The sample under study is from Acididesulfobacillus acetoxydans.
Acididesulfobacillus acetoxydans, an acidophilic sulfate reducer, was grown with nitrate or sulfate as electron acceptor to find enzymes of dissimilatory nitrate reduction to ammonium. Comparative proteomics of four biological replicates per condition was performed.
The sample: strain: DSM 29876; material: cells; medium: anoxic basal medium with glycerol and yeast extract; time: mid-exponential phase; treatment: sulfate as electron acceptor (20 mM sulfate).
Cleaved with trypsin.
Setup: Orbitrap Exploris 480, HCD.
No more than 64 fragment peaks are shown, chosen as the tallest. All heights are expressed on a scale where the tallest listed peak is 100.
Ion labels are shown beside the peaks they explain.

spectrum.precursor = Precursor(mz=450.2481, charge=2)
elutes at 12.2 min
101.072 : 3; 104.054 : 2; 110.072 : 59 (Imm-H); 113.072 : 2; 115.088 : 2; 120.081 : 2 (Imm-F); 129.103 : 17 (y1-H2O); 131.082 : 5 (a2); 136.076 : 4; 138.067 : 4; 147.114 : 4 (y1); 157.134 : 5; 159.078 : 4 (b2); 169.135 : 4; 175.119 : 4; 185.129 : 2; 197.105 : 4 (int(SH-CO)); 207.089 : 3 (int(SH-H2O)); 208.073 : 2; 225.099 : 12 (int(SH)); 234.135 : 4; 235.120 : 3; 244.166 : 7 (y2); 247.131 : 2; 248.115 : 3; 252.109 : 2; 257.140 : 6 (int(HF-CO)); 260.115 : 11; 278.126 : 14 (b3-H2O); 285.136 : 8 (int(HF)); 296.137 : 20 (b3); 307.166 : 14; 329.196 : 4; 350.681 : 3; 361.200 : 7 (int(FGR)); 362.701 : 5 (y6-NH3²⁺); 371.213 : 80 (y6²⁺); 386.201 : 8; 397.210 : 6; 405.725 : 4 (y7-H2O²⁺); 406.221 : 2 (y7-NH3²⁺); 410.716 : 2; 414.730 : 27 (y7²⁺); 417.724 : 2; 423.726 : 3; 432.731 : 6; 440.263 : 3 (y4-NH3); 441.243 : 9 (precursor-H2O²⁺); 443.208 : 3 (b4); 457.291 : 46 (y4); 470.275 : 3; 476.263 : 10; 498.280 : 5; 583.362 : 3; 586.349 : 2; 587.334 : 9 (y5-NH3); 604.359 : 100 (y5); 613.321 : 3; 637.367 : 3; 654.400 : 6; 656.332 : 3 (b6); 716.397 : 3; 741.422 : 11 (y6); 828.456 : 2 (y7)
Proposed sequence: ASHFGRPK
ID confidence: near certain
PTMs: none
Mass error: +4.8 ppm
Share of listed intensity explained: 76%
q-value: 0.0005
Source protein: Phosphoglycerate kinase (pgk, A0A8S0WDY2)
Location: 58-65
Protein's organism: Acididesulfobacillus acetoxydans
Peptide ends: one end was not made by the enzyme
Residues whose order the peaks leave open: G5-R6